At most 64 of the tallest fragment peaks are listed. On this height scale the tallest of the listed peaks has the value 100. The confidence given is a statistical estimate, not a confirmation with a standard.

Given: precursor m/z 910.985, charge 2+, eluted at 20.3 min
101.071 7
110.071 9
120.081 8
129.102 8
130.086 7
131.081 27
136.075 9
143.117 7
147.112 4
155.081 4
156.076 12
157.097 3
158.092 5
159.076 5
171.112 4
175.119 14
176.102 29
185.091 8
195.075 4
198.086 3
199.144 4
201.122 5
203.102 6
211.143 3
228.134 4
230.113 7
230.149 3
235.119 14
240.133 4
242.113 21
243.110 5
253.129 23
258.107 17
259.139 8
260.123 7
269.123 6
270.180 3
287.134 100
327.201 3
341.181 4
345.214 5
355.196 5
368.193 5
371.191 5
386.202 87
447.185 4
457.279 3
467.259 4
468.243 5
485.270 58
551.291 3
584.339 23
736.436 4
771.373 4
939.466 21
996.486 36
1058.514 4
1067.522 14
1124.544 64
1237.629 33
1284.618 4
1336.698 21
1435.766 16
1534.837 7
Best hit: [+57.0215]-TQVVVLGAGPAGYSAAFR (confidence 0.85)
Chemical formula: C82H129N23O24
Share of listed intensity explained: 74%
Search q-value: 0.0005
Peak assignments:
101.071 7 imm(Q)
110.071 9 ?
120.081 8 imm(F)
129.102 8 ?
130.086 7 ?
131.081 27 a_1
136.075 9 imm(Y)
143.117 7 int(LG-CO)
147.112 4 ?
155.081 4 int(GP)
156.076 12 ?
157.097 3 ?
158.092 5 y_1-NH3
159.076 5 b_1
171.112 4 int(LG)
175.119 14 y_1
176.102 29 ?
185.091 8 ?
195.075 4 ?
198.086 3 ?
199.144 4 int(VV)
201.122 5 ?
203.102 6 ?
211.143 3 ?
228.134 4 int(QV)
230.113 7 int(SAA)
230.149 3 ?
235.119 14 ?
240.133 4 ?
242.113 21 ?
243.110 5 ?
253.129 23 ?
258.107 17 ?
259.139 8 a_2
260.123 7 ?
269.123 6 b_2-H2O
270.180 3 int(VLG)
287.134 100 b_2
327.201 3 int(QVV)
341.181 4 ?
345.214 5 ?
355.196 5 ?
368.193 5 b_3-H2O
371.191 5 ?
386.202 87 b_3
447.185 4 ?
457.279 3 a_4
467.259 4 b_4-H2O
468.243 5 b_4-NH3
485.270 58 b_4
551.291 3 y_5
584.339 23 b_5
736.436 4 b_7-H2O
771.373 4 y_7
939.466 21 y_9
996.486 36 y_10
1058.514 4 ?
1067.522 14 y_11
1124.544 64 y_12
1237.629 33 y_13
1284.618 4 ?
1336.698 21 y_14
1435.766 16 y_15
1534.837 7 y_16

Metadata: Protease for the digest: trypsin. Measured on Q Exactive HF (HCD).